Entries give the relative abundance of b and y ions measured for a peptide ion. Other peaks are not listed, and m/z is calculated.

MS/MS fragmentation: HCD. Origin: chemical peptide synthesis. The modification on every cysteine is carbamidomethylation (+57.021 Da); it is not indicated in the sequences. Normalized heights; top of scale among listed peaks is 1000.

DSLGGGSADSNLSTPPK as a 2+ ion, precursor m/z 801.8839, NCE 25
'147.113': 20 "y1"
'203.066': 100 "b2"
'244.166': 70 "y2"
'316.150': 90 "b3"
'341.218': 1000 "y3"
'373.172': 170 "b4"
'430.193': 70 "b5"
'442.266': 100 "y4"
'487.215': 70 "b6"
'529.298': 90 "y5"
'574.247': 100 "b7"
'587.291': 40 "y12^2+"
'615.802': 30 "y13^2+"
'642.382': 30 "y6"
'644.312': 200 "y14^2+"
'645.284': 40 "b8"
'700.854': 360 "y15^2+"
'744.370': 30 "y16^2+"
'756.425': 50 "y7"
'760.311': 40 "b9"
'843.457': 170 "y8"
'958.484': 400 "y9"
'961.386': 20 "b11"
'1029.521': 370 "y10"
'1074.470': 90 "b12"
'1116.553': 240 "y11"
'1161.502': 20 "b13"
'1173.575': 300 "y12"
'1230.596': 430 "y13"
'1262.550': 90 "b14"
'1287.618': 650 "y14"
'1456.655': 20 "b16"

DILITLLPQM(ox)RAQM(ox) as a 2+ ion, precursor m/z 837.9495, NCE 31
'166.053': 20 "y1"
'229.118': 470 "b2"
'294.112': 20 "y2"
'342.202': 640 "b3"
'447.202': 110 "y7^2+"
'455.286': 160 "b4"
'503.744': 30 "y8^2+"
'521.250': 20 "y4"
'556.334': 280 "b5"
'668.285': 20 "y5"
'669.418': 150 "b6"
'782.502': 30 "b7"
'796.344': 20 "y6"
'893.397': 1000 "y7"
'1006.481': 260 "y8"
'1119.565': 100 "y9"
'1220.613': 190 "y10"
'1333.697': 30 "y11"
'1381.787': 10 "b12"

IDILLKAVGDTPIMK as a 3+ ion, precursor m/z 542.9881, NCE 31
'147.113': 120 "y1"
'229.118': 580 "b2"
'244.649': 20 "y4^2+"
'278.153': 190 "y2"
'342.202': 400 "b3"
'391.237': 10 "y3"
'455.286': 110 "b4"
'488.290': 210 "y4"
'530.297': 390 "y10^2+"
'568.370': 20 "b5"
'586.839': 330 "y11^2+"
'589.338': 250 "y5"
'643.381': 440 "y12^2+"
'699.923': 780 "y13^2+"
'704.365': 80 "y6"
'757.437': 1000 "y14^2+"
'761.386': 540 "y7"
'767.503': 90 "b7"
'860.455': 300 "y8"
'931.492': 530 "y9"
'1059.587': 180 "y10"
'1172.671': 70 "y11"

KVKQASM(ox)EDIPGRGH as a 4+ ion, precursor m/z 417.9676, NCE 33
'156.077': 70 "y1"
'213.098': 20 "y2"
'228.171': 50 "b2"
'262.140': 620 "y5^2+"
'318.682': 70 "y6^2+"
'369.199': 20 "y3"
'395.218': 20 "b7^2+"
'426.221': 190 "y4"
'440.717': 20 "y8^2+"
'459.739': 30 "b8^2+"
'505.265': 10 "b14^3+"
'517.253': 150 "b9^2+"
'523.274': 1000 "y5"
'555.361': 10 "b5"
'636.358': 50 "y6"
'751.385': 30 "y7"
'880.427': 10 "y8"

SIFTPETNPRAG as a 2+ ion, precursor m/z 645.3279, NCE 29
'201.123': 280 "b2"
'348.192': 180 "b3"
'400.230': 80 "y4"
'421.212': 570 "y8^2+"
'449.239': 110 "b4"
'471.736': 130 "y9^2+"
'514.273': 40 "y5"
'545.270': 10 "y10^2+"
'615.321': 100 "y6"
'744.363': 60 "y7"
'841.416': 1000 "y8"
'942.464': 210 "y9"
'1089.532': 210 "y10"

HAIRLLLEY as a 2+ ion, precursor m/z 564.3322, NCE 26
'182.081': 180 "y1"
'209.103': 240 "b2"
'311.124': 70 "y2"
'322.187': 30 "b3"
'352.732': 80 "b6^2+"
'409.274': 250 "b7^2+"
'424.208': 40 "y3"
'473.795': 1000 "b8^2+"
'478.288': 20 "b4"
'591.373': 20 "b5"
'650.376': 10 "y5"
'704.457': 130 "b6"
'806.477': 70 "y6"
'817.541': 250 "b7"
'919.561': 340 "y7"
'946.583': 220 "b8"
'990.598': 290 "y8"

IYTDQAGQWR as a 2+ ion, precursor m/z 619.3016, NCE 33
'175.119': 50 "y1"
'277.155': 170 "b2"
'361.198': 80 "y2"
'546.278': 210 "y4"
'617.315': 260 "y5"
'745.374': 320 "y6"
'860.401': 320 "y7"
'961.449': 1000 "y8"
'1124.512': 250 "y9"

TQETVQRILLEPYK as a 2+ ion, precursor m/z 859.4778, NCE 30
'147.113': 190 "y1"
'230.114': 140 "b2"
'310.176': 90 "y2"
'359.156': 50 "b3"
'407.229': 1000 "y3"
'460.204': 20 "b4"
'478.762': 20 "b8^2+"
'516.316': 20 "y8^2+"
'535.304': 70 "b9^2+"
'536.271': 160 "y4"
'591.846': 20 "b10^2+"
'649.356': 110 "y5"
'656.367': 60 "b11^2+"
'680.403': 110 "y11^2+"
'704.893': 20 "b12^2+"
'744.925': 20 "y12^2+"
'762.440': 60 "y6"
'808.954': 70 "y13^2+"
'843.432': 70 "b7"
'875.524': 20 "y7"
'956.516': 40 "b8"
'1031.625': 20 "y8"
'1069.600': 160 "b9"
'1159.683': 50 "y9"
'1182.684': 260 "b10"
'1258.752': 30 "y10"
'1311.727': 960 "b11"
'1359.799': 60 "y11"
'1488.842': 80 "y12"
'1571.843': 70 "b13"

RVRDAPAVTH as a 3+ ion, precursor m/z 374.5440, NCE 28
'156.077': 1000 "y1"
'206.643': 30 "b3^2+"
'257.124': 160 "y2"
'262.645': 50 "y5^2+"
'264.156': 390 "b4^2+"
'299.675': 70 "b5^2+"
'348.201': 30 "b6^2+"
'356.193': 20 "y3"
'383.720': 390 "b7^2+"
'427.230': 40 "y4"
'433.254': 370 "b8^2+"
'483.778': 330 "b9^2+"
'524.283': 60 "y5"
'527.305': 60 "b4"
'595.320': 50 "y6"
'598.342': 20 "b5"
'766.432': 60 "b7"
'865.500': 30 "b8"

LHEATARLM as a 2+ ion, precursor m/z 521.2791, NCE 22
'150.058': 20 "y1"
'251.150': 720 "b2"
'380.193': 230 "b3"
'390.212': 40 "b7^2+"
'419.243': 20 "y3"
'446.754': 110 "b8^2+"
'451.230': 60 "b4"
'464.737': 640 "y8^2+"
'490.281': 50 "y4"
'552.278': 30 "b5"
'591.328': 110 "y5"
'662.365': 290 "y6"
'779.416': 10 "b7"
'791.408': 1000 "y7"
'928.467': 20 "y8"

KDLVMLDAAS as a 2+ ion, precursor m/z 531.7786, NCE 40
'106.050': 1000 "y1"
'177.087': 560 "y2"
'244.129': 570 "b2"
'248.124': 20 "y3"
'350.707': 20 "b6^2+"
'357.213': 400 "b3"
'363.151': 10 "y4"
'408.220': 20 "b7^2+"
'456.282': 590 "b4"
'587.322': 860 "b5"
'700.406': 320 "b6"
'815.433': 960 "b7"
'886.470': 200 "b8"
'957.507': 10 "b9"

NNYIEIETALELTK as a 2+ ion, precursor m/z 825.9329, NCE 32
'147.113': 100 "y1"
'229.093': 1000 "b2"
'248.160': 100 "y2"
'361.245': 130 "y3"
'392.156': 980 "b3"
'490.287': 160 "y4"
'505.241': 100 "b4"
'603.371': 140 "y5"
'634.283': 70 "b5"
'674.408': 110 "y6"
'747.367': 10 "b6"
'775.456': 200 "y7"
'904.499': 290 "y8"
'1017.583': 310 "y9"
'1146.625': 590 "y10"
'1259.709': 350 "y11"
'1422.773': 110 "y12"

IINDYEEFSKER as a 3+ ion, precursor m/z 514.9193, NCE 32
'175.119': 170 "y1"
'227.175': 190 "b2"
'304.162': 120 "y2"
'333.682': 40 "y5^2+"
'341.218': 30 "b3"
'398.203': 60 "y6^2+"
'432.257': 90 "y3"
'462.725': 80 "y7^2+"
'519.289': 350 "y4"
'544.256': 430 "y8^2+"
'601.770': 330 "y9^2+"
'658.791': 1000 "y10^2+"
'666.357': 470 "y5"
'715.333': 290 "y11^2+"
'795.400': 590 "y6"
'924.442': 630 "y7"
'1087.505': 310 "y8"
'1202.532': 150 "y9"
'1316.575': 40 "y10"

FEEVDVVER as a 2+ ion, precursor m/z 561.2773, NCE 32
'175.119': 170 "y1"
'277.118': 800 "b2"
'304.162': 90 "y2"
'358.701': 10 "y6^2+"
'403.230': 230 "y3"
'406.161': 280 "b3"
'502.298': 330 "y4"
'505.229': 20 "b4"
'617.325': 620 "y5"
'620.256': 20 "b5"
'716.394': 450 "y6"
'845.436': 1000 "y7"
'974.479': 210 "y8"